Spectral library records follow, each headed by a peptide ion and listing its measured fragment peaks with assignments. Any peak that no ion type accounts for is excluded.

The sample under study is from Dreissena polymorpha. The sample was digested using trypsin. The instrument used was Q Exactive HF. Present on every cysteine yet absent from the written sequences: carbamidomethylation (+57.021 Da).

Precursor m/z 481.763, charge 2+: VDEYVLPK
70.066 8 immonium P
72.081 100 immonium V
84.045 1 immonium E-H2O
84.081 8 immonium K-NH3
86.097 13 immonium L/I
101.107 1 immonium K
102.055 3 immonium E
129.102 11 y_1-H2O
130.086 4 y_1-NH3
136.076 16 immonium Y
147.113 10 y_1
187.108 19 a_2
215.103 18 b_2
217.082 1 internal DE-CO
226.155 11 y_2-H2O
235.143 1 internal YV-CO
244.165 60 y_2
245.077 9 internal DE
263.139 4 internal YV
265.118 3 internal EY-CO
293.114 8 internal EY
344.144 3 b_3
357.249 13 y_3
374.171 4 internal EYV-H2O
392.182 7 internal EYV
408.139 23 internal DEY
456.317 5 y_4
479.214 3 a_4
507.208 13 b_4
619.381 5 y_5
730.412 1 y_6-H2O
748.424 6 y_6
863.450 8 y_7
Confidence: 0.99

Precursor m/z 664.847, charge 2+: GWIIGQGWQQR
101.071 3 immonium Q
158.093 1 y_1-NH3
159.092 7 immonium W
175.119 9 y_1
199.181 9 internal II-CO
216.113 21 a_2
227.175 3 internal II
244.108 100 b_2
286.151 2 y_2-NH3
303.177 5 y_2
357.192 17 b_3
414.211 3 y_3-NH3
431.237 5 y_3
617.316 4 y_4
674.337 19 y_5
802.393 8 y_6
842.388 6 y_7-NH3
859.416 66 y_7
955.471 4 y_8-NH3
972.501 43 y_8
1085.583 10 y_9
Confidence: 0.99

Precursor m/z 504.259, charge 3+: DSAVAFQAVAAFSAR
120.081 52 immonium F
143.118 20 internal AV-CO
171.113 20 internal AV
175.072 23 a_2
175.119 25 y_1
185.056 29 b_2-H2O
191.118 17 internal AF-CO
203.066 9 b_2
219.114 5 internal AF
242.149 7 internal AVA
246.156 7 y_2
256.093 47 b_3-H2O
274.105 28 b_3
276.134 9 internal FQ
316.162 9 y_3-NH3
333.188 9 y_3
347.171 9 internal AFQ
373.171 19 b_4
418.208 7 internal AFQA
444.209 18 b_5
480.257 37 y_4
551.297 50 y_5
622.332 100 y_6
721.402 32 y_7
792.433 35 y_8
Confidence: 0.99

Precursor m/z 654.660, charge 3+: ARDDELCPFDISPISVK
147.113 11 y_1
183.149 9 internal PI-CO
185.091 2 internal SP
201.123 10 internal IS
211.119 3 b_2-NH3
211.144 3 internal PI
217.133 52 internal PF-CO
245.128 10 internal PF
246.181 3 y_2
280.164 13 internal ISP-H2O
298.176 17 internal ISP
316.150 2 internal DIS
333.213 29 y_3
343.171 3 b_3
350.666 6 b_6²⁺
360.155 50 internal PFD
385.206 7 internal SPIS
397.245 2 internal PISV
411.257 2 internal ISPI
430.681 2 b_7²⁺
458.200 31 b_4
473.240 6 internal PFDI
520.184 3 internal CPFD
543.349 54 y_5
551.808 10 y_10²⁺
559.250 11 a_5
560.268 11 internal PFDIS
570.208 2 b_5-NH3
587.242 100 b_5
630.383 41 y_6
672.333 24 a_6
682.314 3 b_6-H2O
700.326 80 b_6
743.473 22 y_7
832.360 39 a_7
843.335 2 b_7-NH3
858.493 52 y_8
860.353 64 b_7
1005.561 22 y_9
1102.615 39 y_10
1219.508 15 b_10
Confidence: 0.99

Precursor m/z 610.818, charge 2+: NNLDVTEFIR
86.097 100 immonium L/I
87.056 11 a_1
88.040 4 immonium D
120.081 37 immonium F
173.129 5 internal VT-CO
175.119 22 y_1
201.099 4 a_2
201.124 5 internal VT
212.066 14 b_2-NH3
229.093 31 b_2
233.165 5 internal FI-CO
261.159 3 internal FI
325.150 3 b_3-NH3
342.176 6 b_3
418.244 4 y_3-NH3
435.271 5 y_3
440.178 5 b_4-NH3
564.313 3 y_4
665.363 26 y_5
764.433 21 y_6
879.457 35 y_7
992.539 20 y_8
Confidence: 0.99

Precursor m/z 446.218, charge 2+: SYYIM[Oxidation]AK
84.081 20 immonium K-NH3
86.097 45 immonium L/I
129.102 93 y_1-H2O
130.087 7 y_1-NH3
136.076 44 immonium Y
147.113 11 y_1
218.150 7 y_2
223.108 100 a_2
251.102 6 b_2
301.187 13 y_3-CH4SO
365.185 14 y_3
414.272 6 y_4-CH4SO
424.191 7 internal YIM[Oxidation]
478.269 11 y_4
577.337 21 y_5-CH4SO
641.334 11 y_5
Confidence: 0.99